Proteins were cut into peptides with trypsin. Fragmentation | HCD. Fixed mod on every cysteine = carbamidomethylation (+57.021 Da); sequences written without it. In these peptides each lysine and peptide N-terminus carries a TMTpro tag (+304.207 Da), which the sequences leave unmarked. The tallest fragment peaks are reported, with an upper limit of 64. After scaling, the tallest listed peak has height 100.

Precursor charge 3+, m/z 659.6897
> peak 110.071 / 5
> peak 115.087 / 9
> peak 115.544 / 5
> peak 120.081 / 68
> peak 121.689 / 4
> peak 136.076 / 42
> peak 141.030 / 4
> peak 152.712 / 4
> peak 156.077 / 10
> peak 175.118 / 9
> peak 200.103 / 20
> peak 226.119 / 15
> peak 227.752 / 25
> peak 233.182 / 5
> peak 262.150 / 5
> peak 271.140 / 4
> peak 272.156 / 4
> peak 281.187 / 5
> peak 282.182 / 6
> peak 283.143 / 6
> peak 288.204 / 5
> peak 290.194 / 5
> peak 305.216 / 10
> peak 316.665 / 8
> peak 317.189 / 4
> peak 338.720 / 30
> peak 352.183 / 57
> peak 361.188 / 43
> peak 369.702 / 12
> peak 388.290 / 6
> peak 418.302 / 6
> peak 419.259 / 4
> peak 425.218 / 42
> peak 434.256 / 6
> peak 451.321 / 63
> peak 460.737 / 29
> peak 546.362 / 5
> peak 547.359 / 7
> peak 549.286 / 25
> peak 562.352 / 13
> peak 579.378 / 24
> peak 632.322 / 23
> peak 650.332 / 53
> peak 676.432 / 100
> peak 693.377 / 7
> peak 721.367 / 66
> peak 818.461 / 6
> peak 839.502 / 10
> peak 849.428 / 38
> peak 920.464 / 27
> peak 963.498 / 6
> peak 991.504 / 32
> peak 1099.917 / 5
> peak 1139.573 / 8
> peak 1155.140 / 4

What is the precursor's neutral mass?
1976.047 Da, the result of (m/z minus 1.00728) times 3.

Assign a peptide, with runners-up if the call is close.
1) EDTAQAAFYPQK	99%

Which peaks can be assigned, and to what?
451.321 y1, 579.378 y2, 290.194 y2 2+, 676.432 y3, 338.720 y3 2+, 839.502 y4, 434.256 b1, 549.286 b2, 650.332 b3, 721.367 b4, 849.428 b5, 920.464 b6, 991.504 b7, 562.352 y2-NH3, 632.322 b3-H2O, 693.377 a4, 200.103 int AQ, 226.119 int PQ, 271.140 int AQA, 120.081 imm. F, 136.076 imm. Y, 305.216 whole tag